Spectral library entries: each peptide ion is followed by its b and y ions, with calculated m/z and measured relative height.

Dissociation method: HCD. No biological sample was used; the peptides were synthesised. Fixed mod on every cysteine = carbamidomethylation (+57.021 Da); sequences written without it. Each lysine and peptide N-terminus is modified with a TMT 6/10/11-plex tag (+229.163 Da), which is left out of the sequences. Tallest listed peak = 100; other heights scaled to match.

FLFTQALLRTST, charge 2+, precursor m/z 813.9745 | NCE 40
120.07	3	y1
207.10	3	y2
377.24	100	b1
464.25	10	y4
490.32	66	b2
577.33	6	y5
637.39	38	b3
660.41	12	b9^2
690.41	7	y6
710.93	2	b10^2
738.44	25	b4
754.45	5	b11^2
761.45	10	y7
866.50	36	b5
889.51	11	y8
937.53	47	b6
990.56	14	y9
1050.62	14	b7
1137.63	19	y10
1163.70	5	b8
1250.71	22	y11

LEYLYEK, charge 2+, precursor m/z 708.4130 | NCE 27
343.25	85	b1
376.28	86	y1
472.30	100	b2
505.32	36	y2
635.36	52	b3
668.38	67	y3
748.44	56	b4
781.47	36	y4
911.51	16	b5
944.53	37	y5
1040.55	24	b6
1073.57	33	y6

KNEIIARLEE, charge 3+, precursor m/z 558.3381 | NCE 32
148.06	19	y1
277.10	6	y2
294.22	26	b1^2
351.24	18	b2^2
390.19	4	y3
415.76	100	b3^2
472.30	70	b4^2
528.84	55	b5^2
546.29	4	y4
564.36	34	b6^2
617.33	17	y5
730.41	30	y6
843.49	30	y7
972.54	6	y8
1086.58	13	y9

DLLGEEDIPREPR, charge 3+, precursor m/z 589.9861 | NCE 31
175.12	8	y1
272.17	100	y2
327.69	6	y5^2
345.20	7	b1
384.23	67	y6^2
401.21	1	y3
441.74	9	y7^2
458.28	6	b2
506.26	10	y8^2
571.37	10	b3
599.30	3	y10^2
628.39	7	b4
654.37	2	y5
655.84	2	y11^2
684.37	13	b10^2
712.38	7	y12^2
748.89	99	b11^2
757.43	12	b5
767.45	2	y6
797.42	3	b12^2
886.47	6	b6
1001.50	46	b7
1114.58	5	b8

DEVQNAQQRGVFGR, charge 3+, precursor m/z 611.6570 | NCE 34
175.12	43	y1
232.14	14	y2
345.20	43	b1
379.21	29	y3
474.24	71	b2
535.30	71	y5
573.31	100	b3
630.83	14	y11^2
649.84	29	b9^2
678.35	14	b10^2
680.37	43	y12^2
701.37	71	b4
727.88	43	b11^2
744.89	86	y13^2
801.42	29	b12^2
815.41	29	b5
829.93	57	b13^2
886.45	29	b6